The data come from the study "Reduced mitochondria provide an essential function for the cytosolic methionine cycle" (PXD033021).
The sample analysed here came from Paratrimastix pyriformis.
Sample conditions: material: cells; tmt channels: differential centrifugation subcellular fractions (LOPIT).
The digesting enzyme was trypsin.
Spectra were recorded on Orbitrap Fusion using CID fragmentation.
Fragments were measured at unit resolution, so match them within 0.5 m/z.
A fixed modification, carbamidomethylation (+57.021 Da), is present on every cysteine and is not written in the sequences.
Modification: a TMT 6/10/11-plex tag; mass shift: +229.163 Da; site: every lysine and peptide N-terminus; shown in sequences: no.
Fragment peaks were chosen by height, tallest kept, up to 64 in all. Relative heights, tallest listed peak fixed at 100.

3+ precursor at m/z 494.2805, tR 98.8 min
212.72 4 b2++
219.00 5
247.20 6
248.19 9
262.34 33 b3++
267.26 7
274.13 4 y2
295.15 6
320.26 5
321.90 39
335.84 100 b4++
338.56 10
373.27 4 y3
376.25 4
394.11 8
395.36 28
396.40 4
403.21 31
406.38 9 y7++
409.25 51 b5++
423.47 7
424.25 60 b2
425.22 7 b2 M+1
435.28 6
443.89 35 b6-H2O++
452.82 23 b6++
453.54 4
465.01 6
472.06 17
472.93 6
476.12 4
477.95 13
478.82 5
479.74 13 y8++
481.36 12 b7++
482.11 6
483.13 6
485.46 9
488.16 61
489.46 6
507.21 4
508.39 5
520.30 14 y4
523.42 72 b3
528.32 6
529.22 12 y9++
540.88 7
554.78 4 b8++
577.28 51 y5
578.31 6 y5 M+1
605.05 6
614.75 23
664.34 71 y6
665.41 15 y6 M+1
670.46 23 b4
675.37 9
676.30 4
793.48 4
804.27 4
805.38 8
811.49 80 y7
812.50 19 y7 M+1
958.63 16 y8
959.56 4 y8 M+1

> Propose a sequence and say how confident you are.
* GHVFFSGFVVR: very high, 99%